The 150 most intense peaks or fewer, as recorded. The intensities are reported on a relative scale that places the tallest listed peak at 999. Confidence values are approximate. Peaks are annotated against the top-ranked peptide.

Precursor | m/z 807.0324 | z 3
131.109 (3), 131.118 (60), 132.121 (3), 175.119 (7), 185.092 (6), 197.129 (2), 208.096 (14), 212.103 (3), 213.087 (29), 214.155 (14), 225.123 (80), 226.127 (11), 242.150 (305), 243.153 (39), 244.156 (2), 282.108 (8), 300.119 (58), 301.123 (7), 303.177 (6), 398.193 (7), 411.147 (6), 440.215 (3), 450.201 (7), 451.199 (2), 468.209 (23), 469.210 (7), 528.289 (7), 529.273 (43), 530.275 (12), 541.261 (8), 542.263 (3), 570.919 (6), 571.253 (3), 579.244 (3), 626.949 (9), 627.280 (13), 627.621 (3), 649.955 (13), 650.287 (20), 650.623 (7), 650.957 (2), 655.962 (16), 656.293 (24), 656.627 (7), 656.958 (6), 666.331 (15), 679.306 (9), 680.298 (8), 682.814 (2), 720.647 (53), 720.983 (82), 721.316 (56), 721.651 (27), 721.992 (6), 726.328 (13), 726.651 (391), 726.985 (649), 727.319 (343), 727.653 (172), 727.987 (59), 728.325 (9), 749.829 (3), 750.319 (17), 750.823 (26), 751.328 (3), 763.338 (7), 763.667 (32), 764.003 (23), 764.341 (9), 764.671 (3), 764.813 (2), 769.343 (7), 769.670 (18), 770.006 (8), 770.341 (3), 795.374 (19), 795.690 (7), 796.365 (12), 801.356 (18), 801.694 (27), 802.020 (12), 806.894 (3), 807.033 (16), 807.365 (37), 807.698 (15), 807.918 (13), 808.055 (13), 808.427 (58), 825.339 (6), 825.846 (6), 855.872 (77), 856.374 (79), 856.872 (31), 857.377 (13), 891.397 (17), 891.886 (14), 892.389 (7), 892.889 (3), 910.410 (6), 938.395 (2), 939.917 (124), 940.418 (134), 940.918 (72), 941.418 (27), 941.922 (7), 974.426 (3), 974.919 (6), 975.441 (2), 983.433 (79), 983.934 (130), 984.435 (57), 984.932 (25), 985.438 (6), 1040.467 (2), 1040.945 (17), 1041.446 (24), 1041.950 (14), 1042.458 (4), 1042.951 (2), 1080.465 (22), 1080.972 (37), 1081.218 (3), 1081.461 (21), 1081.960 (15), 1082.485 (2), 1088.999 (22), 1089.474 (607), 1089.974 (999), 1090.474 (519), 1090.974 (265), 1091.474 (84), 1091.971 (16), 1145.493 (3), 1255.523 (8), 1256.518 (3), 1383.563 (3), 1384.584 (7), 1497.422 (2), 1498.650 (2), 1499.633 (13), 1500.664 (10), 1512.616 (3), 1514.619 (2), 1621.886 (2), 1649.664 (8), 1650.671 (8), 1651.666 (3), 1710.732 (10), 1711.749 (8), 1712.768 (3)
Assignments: 175.119 = y1, 529.273 = y4, 666.331 = y5, 795.374 = y6, 398.193 = y6 2+, 910.410 = y7, 1255.523 = y10, 1499.633 = y12, 750.319 = y12 2+, 1710.732 = y14, 855.872 = y14 2+, 891.397 = y15 2+, 939.917 = y16 2+, 983.433 = y17 2+, 1040.945 = y18 2+, 1089.474 = y19 2+, 726.651 = y19 3+, 242.150 = b2, 541.261 = b5, 1384.584 = y11-H2O, 974.426 = y17-H2O 2+, 974.919 = y17-NH3 2+, 1080.465 = y19-H2O 2+, 225.123 = b2-NH3, 214.155 = a2, 801.356 = precursor-NH3 3+, 807.033 = precursor 3+, 282.108 = int(PDS-H2O), 300.119 = int(PDS), 468.209 = int(PDSPA), 226.127 = b2-NH3 M+1, 243.153 = b2 M+1, 244.156 = b2 M+2, 301.123 = int(PDS) M+1, 469.210 = int(PDSPA) M+1, 530.275 = y4 M+1, 542.263 = b5 M+1, 726.985 = y19 3+ M+1, 727.319 = y19 3+ M+2, 727.653 = y19 3+ M+3, 750.823 = y12 2+ M+1, 751.328 = y12 2+ M+2, 801.694 = precursor-NH3 3+ M+1, 807.365 = precursor 3+ M+1, 807.698 = precursor 3+ M+2, 856.374 = y14 2+ M+1, 856.872 = y14 2+ M+2, 857.377 = y14 2+ M+3, 940.418 = y16 2+ M+1, 940.918 = y16 2+ M+2, 941.418 = y16 2+ M+3, 983.934 = y17 2+ M+1, 984.435 = y17 2+ M+2, 984.932 = y17 2+ M+3, 1041.446 = y18 2+ M+1, 1041.950 = y18 2+ M+2, 1042.458 = y18 2+ M+3, 1080.972 = y19-H2O 2+ M+1, 1089.974 = y19 2+ M+1, 1090.474 = y19 2+ M+2, 1090.974 = y19 2+ M+3, 1256.518 = y10 M+1, 1711.749 = y14 M+1
Candidate sequences:
#1 IQPDSPAPNPFSEEDEHPQQ[Deamidated]R (tentative, 50%)
#2 IQPDSPAPNPFSEEDEHPQ[Deamidated]QR (tentative, 50%)
Species: Homo sapiens | Observed mass: 2418.075 Da

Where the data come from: The sample material stems from Homo sapiens. For these spectra the fragmentation method was HCD.